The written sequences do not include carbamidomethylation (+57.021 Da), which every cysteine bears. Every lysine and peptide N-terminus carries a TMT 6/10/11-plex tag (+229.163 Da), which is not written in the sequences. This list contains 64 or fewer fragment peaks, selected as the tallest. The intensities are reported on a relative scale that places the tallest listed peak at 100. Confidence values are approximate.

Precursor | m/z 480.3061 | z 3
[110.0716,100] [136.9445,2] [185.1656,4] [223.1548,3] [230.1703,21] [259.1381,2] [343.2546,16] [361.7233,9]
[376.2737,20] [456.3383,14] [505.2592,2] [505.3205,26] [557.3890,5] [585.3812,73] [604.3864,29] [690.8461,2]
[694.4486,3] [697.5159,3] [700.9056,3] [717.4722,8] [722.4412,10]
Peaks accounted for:
376.27	y1 +K
505.32	y2 +E
604.39	y3 +V
717.47	y4 +L
343.25	b1 +L
456.34	b2 +L
585.38	b3 +E
722.44	b4 +H
361.72	b4 2+
557.39	a3
694.45	a4
110.07	immonium H
230.17	intact tag
Candidate sequences:
- LLEHLVEK | 0.99
Precursor error: +0.3 ppm
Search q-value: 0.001
From protein: Mitogen-activated protein kinase kinase kinase 15 (MAP3K15, Q6ZN16)
Location: 1190-1197
Measured neutral mass: 1437.896 Da
Order taken from the database: none

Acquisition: Sample organism: Homo sapiens. Recorded for this sample: material: lysate mix of HEK293, K-562, HepG2 cells and placenta; method: kinobeads pull-down, TMT labelled. enzyme=trypsin.